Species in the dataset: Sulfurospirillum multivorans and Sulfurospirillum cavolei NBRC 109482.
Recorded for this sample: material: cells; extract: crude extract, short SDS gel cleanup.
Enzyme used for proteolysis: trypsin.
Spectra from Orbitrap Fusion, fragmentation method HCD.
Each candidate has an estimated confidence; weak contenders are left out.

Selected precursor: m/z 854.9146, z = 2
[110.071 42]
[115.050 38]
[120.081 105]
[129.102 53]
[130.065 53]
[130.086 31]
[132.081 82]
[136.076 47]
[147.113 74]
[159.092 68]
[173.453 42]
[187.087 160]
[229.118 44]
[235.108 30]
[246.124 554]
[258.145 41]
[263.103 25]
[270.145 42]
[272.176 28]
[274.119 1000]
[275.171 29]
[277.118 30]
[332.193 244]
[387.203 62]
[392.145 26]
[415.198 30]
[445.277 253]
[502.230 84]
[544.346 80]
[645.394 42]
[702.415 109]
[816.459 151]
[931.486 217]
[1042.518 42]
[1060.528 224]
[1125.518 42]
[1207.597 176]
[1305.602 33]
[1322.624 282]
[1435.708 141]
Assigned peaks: imm. F (120.081) | y1-H2O (129.102) | y1-NH3 (130.086) | y1 (147.113) | imm. W (159.092) | int. LD (229.118) | int. DF-CO (235.108) | a2 (246.124) | y2-NH3 (258.145) | int. DF (263.103) | b2 (274.119) | y2 (275.171) | int. FE (277.118) | y3 (332.193) | b3 (387.203) | int. DFE (392.145) | int. WLD (415.198) | y4 (445.277) | b4 (502.230) | y5 (544.346) | y6 (645.394) | y7 (702.415) | y8 (816.459) | y9 (931.486) | y10-H2O (1042.518) | y10 (1060.528) | y11 (1207.597) | y12-NH3 (1305.602) | y12 (1322.624) | y13 (1435.708)
Best match: SWLDFEDNGTVLGQK (99%)
Modifications: none
Elemental formula: C76H113N19O26
Calculated mass: 1707.8104 Da
Bonds covered: 13 of 14
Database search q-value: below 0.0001
Residues the ladder does not order: S1-W2